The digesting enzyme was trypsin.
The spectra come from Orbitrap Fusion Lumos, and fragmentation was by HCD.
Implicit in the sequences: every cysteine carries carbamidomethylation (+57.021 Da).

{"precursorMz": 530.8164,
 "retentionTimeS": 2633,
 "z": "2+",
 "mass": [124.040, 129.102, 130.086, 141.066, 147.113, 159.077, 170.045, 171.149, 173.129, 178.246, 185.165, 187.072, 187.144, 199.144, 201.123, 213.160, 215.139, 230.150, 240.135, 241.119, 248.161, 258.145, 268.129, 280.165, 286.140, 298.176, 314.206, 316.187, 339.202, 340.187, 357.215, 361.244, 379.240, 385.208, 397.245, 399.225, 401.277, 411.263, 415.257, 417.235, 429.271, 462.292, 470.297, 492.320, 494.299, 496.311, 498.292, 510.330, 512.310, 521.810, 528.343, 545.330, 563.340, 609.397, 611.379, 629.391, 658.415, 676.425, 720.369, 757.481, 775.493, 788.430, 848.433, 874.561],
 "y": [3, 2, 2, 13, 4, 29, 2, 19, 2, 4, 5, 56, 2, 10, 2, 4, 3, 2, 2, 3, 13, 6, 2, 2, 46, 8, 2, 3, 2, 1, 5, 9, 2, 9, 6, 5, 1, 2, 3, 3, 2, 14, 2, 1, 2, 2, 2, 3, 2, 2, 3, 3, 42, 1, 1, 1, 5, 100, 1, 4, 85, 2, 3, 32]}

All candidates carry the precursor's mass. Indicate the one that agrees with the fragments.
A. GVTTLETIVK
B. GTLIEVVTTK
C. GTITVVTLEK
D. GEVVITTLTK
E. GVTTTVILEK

D, peptide GEVVITTLTK. Matched b and y ion counts: 2 for A, 3 for B, 2 for C, 12 for D and 2 for E.

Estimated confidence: 99%
Fragment annotation: 147.113: y1, 248.161: y2, 361.244: y3, 462.292: y4, 563.340: y5, 676.425: y6, 775.493: y7, 874.561: y8, 187.072: b2, 286.140: b3, 385.208: b4, 498.292: b5, 129.102: y1-18, 130.086: y1-17, 230.150: y2-18, 545.330: y5-18, 658.415: y6-18, 757.481: y7-18, 429.271: y8-17^2, 268.129: b3-18, 159.077: a2, 258.145: a3, 357.215: a4, 470.297: a5, 521.810: precursor-18^2, 171.149: VV-28 internal, 185.165: VI-28 internal, 187.144: IT-28 internal, 199.144: VV internal, 213.160: VI internal, 215.139: IT internal, 298.176: ITT-18 internal, 314.206: VIT internal, 316.187: ITT internal, 415.257: VITT internal, 417.235: TTLT internal